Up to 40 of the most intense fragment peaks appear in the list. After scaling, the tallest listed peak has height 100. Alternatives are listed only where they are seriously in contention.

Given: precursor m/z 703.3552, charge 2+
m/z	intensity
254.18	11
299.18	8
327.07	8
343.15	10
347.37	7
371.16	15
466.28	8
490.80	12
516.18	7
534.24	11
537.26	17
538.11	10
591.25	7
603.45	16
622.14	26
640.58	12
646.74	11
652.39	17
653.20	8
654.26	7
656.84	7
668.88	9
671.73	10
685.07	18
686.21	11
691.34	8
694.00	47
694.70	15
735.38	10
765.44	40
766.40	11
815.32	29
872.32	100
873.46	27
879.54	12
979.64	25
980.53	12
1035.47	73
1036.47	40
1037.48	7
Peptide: LSAVYGGTYM[Oxidation]LSK
Conf.: very high
Could also be: none close
Mods: oxidation on M10
Precursor error: -0.0 ppm
Cleavages seen: 5 of 12
Order not shown by the fragments: A3-V4, G7-K13
Annotated peaks: y8+ (872.32); y9+ (1035.47); prec-H2O++ (694.00); y9+ isotope (1036.47); y7+ (815.32); y8+ isotope (873.46); y11++ (603.45); b4+ (371.16); y12++ (646.74); b3-H2O+ (254.18); b5+ (534.24); a4+ (343.15); b5-H2O+ (516.18); b6+ (591.25)

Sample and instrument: The sample under study is from Ceratopteris richardii. Sample conditions: run type: fraction series; material: frond extract; extract: native extract, size exclusion chromatography. The proteins underwent trypsin digestion. MS used: Orbitrap Fusion. The fragment scans are low resolution (about ±0.5 m/z).